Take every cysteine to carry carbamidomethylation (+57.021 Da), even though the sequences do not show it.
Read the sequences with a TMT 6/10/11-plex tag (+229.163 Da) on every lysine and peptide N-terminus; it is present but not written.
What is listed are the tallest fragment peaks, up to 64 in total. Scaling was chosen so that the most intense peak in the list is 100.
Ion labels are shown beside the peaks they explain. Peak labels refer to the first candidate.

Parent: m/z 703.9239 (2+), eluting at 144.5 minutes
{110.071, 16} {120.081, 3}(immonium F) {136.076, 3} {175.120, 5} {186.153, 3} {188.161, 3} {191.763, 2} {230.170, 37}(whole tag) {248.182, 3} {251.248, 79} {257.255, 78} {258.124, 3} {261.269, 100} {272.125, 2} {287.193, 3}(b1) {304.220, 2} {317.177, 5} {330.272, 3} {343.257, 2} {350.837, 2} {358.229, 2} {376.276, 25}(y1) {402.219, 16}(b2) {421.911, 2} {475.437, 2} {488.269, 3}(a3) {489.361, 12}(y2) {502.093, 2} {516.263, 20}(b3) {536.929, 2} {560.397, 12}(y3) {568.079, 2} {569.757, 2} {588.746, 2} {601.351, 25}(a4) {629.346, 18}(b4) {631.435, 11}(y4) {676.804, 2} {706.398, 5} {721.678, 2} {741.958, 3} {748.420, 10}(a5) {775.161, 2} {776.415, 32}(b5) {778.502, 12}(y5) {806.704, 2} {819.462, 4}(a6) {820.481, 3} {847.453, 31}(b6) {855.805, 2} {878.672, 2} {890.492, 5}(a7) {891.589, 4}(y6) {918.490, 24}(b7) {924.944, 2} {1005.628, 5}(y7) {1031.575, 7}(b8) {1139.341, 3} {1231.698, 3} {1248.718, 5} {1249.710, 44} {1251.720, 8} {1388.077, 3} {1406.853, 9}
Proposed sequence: GDNLFAAIK (confidence 99%)
Modified residues: only the fixed ones | Formula: C59[13C]8H109N13[15N]2O17 | Mass error: -0.2 ppm | Matched intensity: 43% | Precursor neutral mass: 1405.833 Da

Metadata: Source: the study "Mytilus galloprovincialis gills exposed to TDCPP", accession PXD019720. organism=Mytilus galloprovincialis. The sample: run type: fraction series; material: gills; mixed conditions: control, solvent control (acetone) and TDCPP 10 µg/L at 7 and 28 days; extract: high pH reversed-phase peptide fraction; fraction: fraction 6. The peptides come from proteins digested with trypsin. Spectra were acquired on LTQ Orbitrap Elite.